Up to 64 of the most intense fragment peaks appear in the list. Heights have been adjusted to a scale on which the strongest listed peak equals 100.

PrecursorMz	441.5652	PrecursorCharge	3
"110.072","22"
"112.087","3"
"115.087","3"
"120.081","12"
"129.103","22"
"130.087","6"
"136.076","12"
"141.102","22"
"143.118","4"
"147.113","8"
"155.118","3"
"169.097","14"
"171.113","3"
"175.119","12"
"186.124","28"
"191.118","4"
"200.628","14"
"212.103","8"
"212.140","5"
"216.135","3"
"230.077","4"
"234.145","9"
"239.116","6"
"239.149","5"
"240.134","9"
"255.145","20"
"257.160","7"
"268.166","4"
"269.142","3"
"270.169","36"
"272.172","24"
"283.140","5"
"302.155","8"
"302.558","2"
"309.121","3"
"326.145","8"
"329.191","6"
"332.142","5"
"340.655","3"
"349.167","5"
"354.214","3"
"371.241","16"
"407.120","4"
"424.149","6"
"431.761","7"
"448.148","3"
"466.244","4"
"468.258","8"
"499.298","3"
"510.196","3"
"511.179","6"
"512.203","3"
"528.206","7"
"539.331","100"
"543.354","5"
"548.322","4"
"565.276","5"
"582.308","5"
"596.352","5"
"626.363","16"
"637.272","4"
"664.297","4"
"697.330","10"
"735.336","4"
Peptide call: [+57.0215]-KAPNNDSPAVPR (prob. 70%)
Observed mass: 1321.674 Da
Ion assignments:
"110.072","22" ?
"112.087","3" imm(R-NH3)
"115.087","3" ?
"120.081","12" ?
"129.103","22" ?
"130.087","6" ?
"136.076","12" ?
"141.102","22" ?
"143.118","4" internal AV-CO
"147.113","8" ?
"155.118","3" ?
"169.097","14" b3-NH3 2+
"171.113","3" internal AV
"175.119","12" y1
"186.124","28" b1
"191.118","4" ?
"200.628","14" ?
"212.103","8" internal PN
"212.140","5" ?
"216.135","3" ?
"230.077","4" internal ND
"234.145","9" ?
"239.116","6" ?
"239.149","5" b2-H2O
"240.134","9" b2-NH3
"255.145","20" y2-NH3
"257.160","7" b2
"268.166","4" internal PAV
"269.142","3" ?
"270.169","36" y5 2+
"272.172","24" y2
"283.140","5" b5-NH3 2+
"302.155","8" ?
"302.558","2" ?
"309.121","3" ?
"326.145","8" internal PNN
"329.191","6" ?
"332.142","5" ?
"340.655","3" b6-NH3 2+
"349.167","5" b6 2+
"354.214","3" b3
"371.241","16" y3
"407.120","4" ?
"424.149","6" ?
"431.761","7" ?
"448.148","3" ?
"466.244","4" ?
"468.258","8" b4
"499.298","3" ?
"510.196","3" ?
"511.179","6" ?
"512.203","3" ?
"528.206","7" internal PNNDS
"539.331","100" y5
"543.354","5" ?
"548.322","4" ?
"565.276","5" b5-NH3
"582.308","5" ?
"596.352","5" ?
"626.363","16" y6
"637.272","4" ?
"664.297","4" ?
"697.330","10" b6
"735.336","4" ?

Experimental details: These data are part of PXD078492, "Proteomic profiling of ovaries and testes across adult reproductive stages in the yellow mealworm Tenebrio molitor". Material from Tenebrio molitor was analysed. Sample conditions: material: ovary; time: 1 days post-eclosion. The proteins had been digested by trypsin. Fragment spectra were generated by HCD and measured on Q Exactive HF.